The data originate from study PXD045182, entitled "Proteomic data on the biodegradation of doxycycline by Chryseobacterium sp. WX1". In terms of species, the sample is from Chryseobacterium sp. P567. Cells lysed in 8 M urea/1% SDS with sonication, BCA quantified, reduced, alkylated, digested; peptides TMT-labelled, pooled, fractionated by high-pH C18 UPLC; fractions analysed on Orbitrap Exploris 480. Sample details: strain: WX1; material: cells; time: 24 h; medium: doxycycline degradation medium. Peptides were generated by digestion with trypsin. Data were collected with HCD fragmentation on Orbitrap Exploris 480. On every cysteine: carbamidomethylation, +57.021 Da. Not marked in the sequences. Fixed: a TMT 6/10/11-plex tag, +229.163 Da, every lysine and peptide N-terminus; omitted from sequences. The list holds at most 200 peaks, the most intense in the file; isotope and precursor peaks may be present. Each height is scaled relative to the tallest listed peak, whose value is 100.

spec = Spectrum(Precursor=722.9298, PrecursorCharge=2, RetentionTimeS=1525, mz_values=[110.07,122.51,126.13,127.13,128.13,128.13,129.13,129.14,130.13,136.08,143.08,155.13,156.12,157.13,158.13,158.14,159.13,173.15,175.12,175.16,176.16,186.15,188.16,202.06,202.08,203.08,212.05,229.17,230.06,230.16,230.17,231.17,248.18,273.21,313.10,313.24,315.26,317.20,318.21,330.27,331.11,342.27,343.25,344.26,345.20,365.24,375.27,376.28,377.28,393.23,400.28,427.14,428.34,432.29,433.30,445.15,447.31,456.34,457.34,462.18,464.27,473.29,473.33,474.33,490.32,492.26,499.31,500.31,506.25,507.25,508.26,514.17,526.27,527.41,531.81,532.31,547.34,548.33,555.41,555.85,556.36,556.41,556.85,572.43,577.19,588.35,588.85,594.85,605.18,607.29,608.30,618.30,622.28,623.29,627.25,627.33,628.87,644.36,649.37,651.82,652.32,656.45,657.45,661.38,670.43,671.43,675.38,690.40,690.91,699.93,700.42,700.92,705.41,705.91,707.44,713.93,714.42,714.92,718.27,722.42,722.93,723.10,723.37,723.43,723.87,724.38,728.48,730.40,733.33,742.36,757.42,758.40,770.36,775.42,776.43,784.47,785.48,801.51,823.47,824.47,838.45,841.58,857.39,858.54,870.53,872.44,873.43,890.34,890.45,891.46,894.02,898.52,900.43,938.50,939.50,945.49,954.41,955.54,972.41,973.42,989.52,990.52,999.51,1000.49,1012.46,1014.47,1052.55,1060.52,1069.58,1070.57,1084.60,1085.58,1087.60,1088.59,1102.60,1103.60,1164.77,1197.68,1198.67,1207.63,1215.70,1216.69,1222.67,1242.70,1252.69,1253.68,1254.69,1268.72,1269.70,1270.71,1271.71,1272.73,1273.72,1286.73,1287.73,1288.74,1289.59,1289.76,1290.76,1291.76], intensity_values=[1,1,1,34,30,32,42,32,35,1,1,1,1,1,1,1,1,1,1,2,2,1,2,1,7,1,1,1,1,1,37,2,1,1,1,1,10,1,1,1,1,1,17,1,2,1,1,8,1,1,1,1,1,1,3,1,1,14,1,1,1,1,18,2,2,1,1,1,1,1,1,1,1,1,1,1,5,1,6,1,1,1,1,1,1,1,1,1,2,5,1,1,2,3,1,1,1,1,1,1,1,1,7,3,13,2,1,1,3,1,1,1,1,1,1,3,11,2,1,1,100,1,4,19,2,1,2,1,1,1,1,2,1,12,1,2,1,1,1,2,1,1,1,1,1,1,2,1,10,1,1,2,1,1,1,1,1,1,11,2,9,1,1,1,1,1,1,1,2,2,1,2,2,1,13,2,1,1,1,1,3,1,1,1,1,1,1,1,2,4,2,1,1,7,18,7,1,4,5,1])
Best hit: ILVDNNGNK, probability 99%
Modifications: only the fixed ones
Matched intensity: 71%
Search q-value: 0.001
Observed mass: 1443.845 Da
Residues whose order the peaks leave open: none
Annotation: 722.93 parent++, 129.13 reporter ion, 230.17 intact tag, 130.13 reporter ion, 127.13 reporter ion, 129.14 reporter ion, 128.13 reporter ion, 128.13 reporter ion, 723.43 parent++ isotope, 343.25 b_1+, 456.34 b_2+, 670.43 b_4+, 1102.60 y_8+, 775.42 y_5+, 714.42 parent-NH3++, 315.26 a_1+, 890.45 y_6+, 989.52 y_7+, 376.28 y_1+, 555.41 b_3+, 547.34 y_3+, 661.38 y_4+, 713.93 parent-H2O++, 490.32 y_2+, 758.40 y_5-NH3+, 714.92 parent-NH3++ isotope, 1069.58 b_8+, 898.52 b_6+, 1103.60 y_8+ isotope, 784.47 b_5+, 873.43 y_6-NH3+, 1085.58 y_8-NH3+, 671.43 b_4+ isotope, 231.17 intact tag isotope, 955.54 b_7+, 776.43 y_5+ isotope, 527.41 a_3+, 428.34 a_2+, 644.36 y_4-NH3+, 344.26 b_1+ isotope, 990.52 y_7+ isotope, 891.46 y_6+ isotope, 457.34 b_2+ isotope, 473.29 y_2-NH3+, 556.41 b_3+ isotope, 377.28 y_1+ isotope, 872.44 y_6-H2O+, 1084.60 y_8-H2O+, 126.13 reporter ion, 785.48 b_5+ isotope, 1052.55 b_8-NH3+